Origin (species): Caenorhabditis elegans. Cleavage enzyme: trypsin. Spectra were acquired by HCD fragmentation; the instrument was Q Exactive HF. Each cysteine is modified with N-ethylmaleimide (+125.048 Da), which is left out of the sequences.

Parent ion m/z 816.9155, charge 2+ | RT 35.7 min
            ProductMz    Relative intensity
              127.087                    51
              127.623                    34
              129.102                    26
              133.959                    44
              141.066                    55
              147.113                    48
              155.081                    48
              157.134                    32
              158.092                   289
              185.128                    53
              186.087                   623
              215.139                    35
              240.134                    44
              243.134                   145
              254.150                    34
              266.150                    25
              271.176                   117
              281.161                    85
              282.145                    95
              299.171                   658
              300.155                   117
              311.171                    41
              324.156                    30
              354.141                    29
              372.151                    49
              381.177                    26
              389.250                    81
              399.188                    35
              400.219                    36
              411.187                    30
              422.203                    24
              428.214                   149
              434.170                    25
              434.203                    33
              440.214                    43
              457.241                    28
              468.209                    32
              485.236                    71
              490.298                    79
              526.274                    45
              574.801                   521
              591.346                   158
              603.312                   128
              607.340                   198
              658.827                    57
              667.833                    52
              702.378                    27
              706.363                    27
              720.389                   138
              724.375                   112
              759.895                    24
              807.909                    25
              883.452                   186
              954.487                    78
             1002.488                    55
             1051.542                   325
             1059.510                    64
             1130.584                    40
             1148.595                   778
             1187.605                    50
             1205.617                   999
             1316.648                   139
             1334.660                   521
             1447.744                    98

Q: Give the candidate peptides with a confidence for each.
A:
  NALEGPPAYETTK(gg)K [99%]

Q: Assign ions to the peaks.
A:
127.087,int. GP-CO
129.102,y1-H2O
147.113,y1
155.081,int. GP
157.134,int. AL-CO
158.092,a2
185.128,int. AL
186.087,b2
215.139,int. LE-CO
243.134,int. LE
266.150,int. PPA
271.176,a3
281.161,b3-H2O
282.145,b3-NH3
299.171,b3
300.155,int. LEG
381.177,int. EGPP
389.250,y2
400.219,a4
411.187,b4-NH3
428.214,b4
457.241,a5
468.209,b5-NH3
485.236,b5
490.298,y3
526.274,y8++
574.801,y9++
591.346,y4
603.312,y10++
658.827,y11-H2O++
667.833,y11++
702.378,y5-H2O
720.389,y5
724.375,y12++
759.895,y13++
807.909,prec-H2O++
883.452,y6
954.487,y7
1051.542,y8
1130.584,y9-H2O
1148.595,y9
1187.605,y10-H2O
1205.617,y10
1316.648,y11-H2O
1334.660,y11
1447.744,y12

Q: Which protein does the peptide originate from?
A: Protein containing ALS2cr12 (ALS2CR12) signature (ddn-1, Q95Q93), residues 380 to 393.

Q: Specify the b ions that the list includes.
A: b2, b3, b4 and b5.

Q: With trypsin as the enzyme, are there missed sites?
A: None present.

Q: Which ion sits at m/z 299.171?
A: You are looking at b3 at m/z 299.171, which corresponds to the first 3 residues (NAL), charge 1+.